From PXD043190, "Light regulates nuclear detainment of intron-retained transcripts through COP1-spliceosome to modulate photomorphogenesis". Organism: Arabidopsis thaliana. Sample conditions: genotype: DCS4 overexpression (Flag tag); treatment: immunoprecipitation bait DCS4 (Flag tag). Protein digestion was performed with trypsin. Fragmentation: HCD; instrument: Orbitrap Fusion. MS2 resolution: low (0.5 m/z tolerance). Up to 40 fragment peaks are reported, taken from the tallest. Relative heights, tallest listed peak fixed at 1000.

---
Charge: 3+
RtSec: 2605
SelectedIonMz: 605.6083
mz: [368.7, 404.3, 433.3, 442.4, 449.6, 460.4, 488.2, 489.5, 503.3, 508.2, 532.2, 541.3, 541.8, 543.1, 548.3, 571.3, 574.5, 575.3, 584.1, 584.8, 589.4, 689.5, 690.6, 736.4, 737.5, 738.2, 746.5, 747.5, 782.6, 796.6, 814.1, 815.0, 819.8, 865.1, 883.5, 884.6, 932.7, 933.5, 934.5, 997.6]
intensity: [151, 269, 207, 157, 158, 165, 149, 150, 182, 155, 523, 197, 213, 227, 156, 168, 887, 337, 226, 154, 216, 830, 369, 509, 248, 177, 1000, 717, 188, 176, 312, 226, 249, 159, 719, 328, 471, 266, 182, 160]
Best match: STDRFEM(+15.99)WGDGLQTR, probability 0.99
Elemental formula: C76H115N23O27S; Explained intensity: 62%; Cleavages seen: 8 of 14; Taxon: Arabidopsis thaliana; Neutral mass: 1813.803 Da; Specificity: one end was not made by the enzyme; Order taken from the database: S1-T2, D3-R4, F5-E6, G11-L12, Q13-R15
Marked peaks: 368.7 b6 2+, 404.3 y3, 433.3 b7-H2O 2+, 442.4 b7 2+ or b4-H2O, 460.4 b4, 543.1 y13 3+, 574.5 y5, 575.3 y5 isotope, 589.4 b5-H2O, 689.5 y6, 690.6 y6 isotope, 736.4 b6, 737.5 b6 isotope, 746.5 y7, 814.1 y13 2+, 883.5 b7, 884.6 b7 isotope, 932.7 y8, 933.5 y8 isotope